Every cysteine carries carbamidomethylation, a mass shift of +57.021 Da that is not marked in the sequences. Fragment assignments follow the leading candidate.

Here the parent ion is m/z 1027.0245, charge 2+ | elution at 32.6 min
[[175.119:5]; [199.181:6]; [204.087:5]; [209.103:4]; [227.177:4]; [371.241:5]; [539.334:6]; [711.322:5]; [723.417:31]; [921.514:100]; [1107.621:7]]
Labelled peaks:
175.119 → y1
199.181 → a2
227.177 → b2
371.241 → y3
539.334 → y5
711.322 → b6-NH3
723.417 → y7
921.514 → y9
1107.621 → y11
Proposed peptide: LLEENEAM[Oxidation]SVPTPSPAPVR
Assignment confidence: 90%
Theoretical neutral mass: 2052.0198 Da
Intensity explained: 95%
Bonds covered: 7 of 18
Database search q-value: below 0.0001
Source protein: BAR/IMD domain-containing adapter protein 2-like 1 (Baiap2l1, Q9DBJ3)

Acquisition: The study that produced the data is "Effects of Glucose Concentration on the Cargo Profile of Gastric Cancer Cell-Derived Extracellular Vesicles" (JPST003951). The sample under study is from Mus musculus. The sample: strain: GAN-KP gastric cancer cells; material: extracellular vesicles from conditioned medium. Peptides were produced with trypsin as the protease. Tandem mass spectra were obtained on Q Exactive.